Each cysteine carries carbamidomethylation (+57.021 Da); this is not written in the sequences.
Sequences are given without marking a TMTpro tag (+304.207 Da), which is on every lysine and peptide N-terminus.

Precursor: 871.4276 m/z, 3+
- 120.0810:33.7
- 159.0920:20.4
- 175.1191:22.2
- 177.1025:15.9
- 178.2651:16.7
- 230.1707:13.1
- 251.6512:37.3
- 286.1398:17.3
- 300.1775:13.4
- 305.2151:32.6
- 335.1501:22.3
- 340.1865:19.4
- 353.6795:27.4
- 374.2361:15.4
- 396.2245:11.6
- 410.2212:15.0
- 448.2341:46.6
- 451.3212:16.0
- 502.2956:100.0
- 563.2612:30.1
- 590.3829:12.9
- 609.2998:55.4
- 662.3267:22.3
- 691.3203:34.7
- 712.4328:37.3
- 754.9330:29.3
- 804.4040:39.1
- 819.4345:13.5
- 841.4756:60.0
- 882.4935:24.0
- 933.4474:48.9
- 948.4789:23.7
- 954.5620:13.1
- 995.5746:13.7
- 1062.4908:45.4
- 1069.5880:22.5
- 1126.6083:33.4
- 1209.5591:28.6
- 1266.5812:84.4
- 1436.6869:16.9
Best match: none found
Observed mass: 2611.261 Da

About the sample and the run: The sample material stems from Mus musculus. Digestion protease: trypsin. The spectra come from Orbitrap Fusion Lumos, and fragmentation was by HCD.